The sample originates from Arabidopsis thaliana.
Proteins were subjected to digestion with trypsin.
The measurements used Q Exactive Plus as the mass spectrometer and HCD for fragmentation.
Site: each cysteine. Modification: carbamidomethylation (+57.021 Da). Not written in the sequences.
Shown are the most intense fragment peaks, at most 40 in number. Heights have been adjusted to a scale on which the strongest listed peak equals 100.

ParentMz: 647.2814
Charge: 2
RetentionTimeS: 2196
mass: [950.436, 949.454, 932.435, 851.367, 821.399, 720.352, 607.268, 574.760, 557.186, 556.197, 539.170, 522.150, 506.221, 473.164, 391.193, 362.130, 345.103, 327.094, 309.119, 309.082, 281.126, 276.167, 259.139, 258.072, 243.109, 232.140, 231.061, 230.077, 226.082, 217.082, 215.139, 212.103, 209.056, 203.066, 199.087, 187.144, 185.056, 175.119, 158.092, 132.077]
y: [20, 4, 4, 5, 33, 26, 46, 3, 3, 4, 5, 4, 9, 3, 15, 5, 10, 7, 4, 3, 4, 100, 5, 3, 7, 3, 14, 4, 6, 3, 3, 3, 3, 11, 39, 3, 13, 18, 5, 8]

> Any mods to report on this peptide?
No modifications to list.

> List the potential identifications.
DDNQTITDDTR
P(correct): 0.99

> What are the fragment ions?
{"y1-NH3": 158.092, "y1": 175.119, "internal TI-CO": 187.144, "a2": 203.066, "internal TI": 215.139, "internal TD": 217.082, "internal DN": 230.077, "b2": 231.061, "internal NQ": 243.109, "y2-NH3": 259.139, "y2": 276.167, "b3-H2O": 327.094, "b3": 345.103, "y3": 391.193, "b4": 473.164, "y4": 506.221, "b5-H2O": 556.197, "b5-NH3": 557.186, "y5": 607.268, "y6": 720.352, "y7": 821.399, "y8-NH3": 932.435, "y8": 949.454}